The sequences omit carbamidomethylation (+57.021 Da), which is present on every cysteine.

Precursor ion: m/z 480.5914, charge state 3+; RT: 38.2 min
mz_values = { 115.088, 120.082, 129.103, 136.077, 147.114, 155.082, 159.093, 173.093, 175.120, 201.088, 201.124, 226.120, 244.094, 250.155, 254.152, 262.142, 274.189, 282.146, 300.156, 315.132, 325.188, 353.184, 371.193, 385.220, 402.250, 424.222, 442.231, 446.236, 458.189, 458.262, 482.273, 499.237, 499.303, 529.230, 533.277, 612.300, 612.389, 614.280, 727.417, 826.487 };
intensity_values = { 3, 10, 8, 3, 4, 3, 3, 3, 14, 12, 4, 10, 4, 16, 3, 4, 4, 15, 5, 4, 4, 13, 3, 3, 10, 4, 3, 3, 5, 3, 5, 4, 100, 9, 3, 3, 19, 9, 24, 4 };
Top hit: EAVAAGDVDLPQVR
Confidence in the match: firm, 99%
Molecular formula: C61H102N18O22; Calculated mass: 1438.7416 Da; Precursor mass error: +7.5 ppm; Intensity explained: 79%; Measured neutral mass: 1438.752 Da
Fragment annotation: 175.120 [y1], 274.189 [y2], 402.250 [y3], 499.303 [y4], 250.155 [y4(2+)], 612.389 [y5], 727.417 [y6], 826.487 [y7], 201.088 [b2], 300.156 [b3], 371.193 [b4], 442.231 [b5], 614.280 [b7], 385.220 [y3-NH3], 482.273 [y4-NH3], 282.146 [b3-H2O], 353.184 [b4-H2O], 424.222 [b5-H2O], 173.093 [a2], 226.120 [int PQ], 244.094 [int AGD], 315.132 [int AAGD], 325.188 [int PQV]

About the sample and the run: organism=Homo sapiens. Enzyme: trypsin. Ions fragmented via HCD.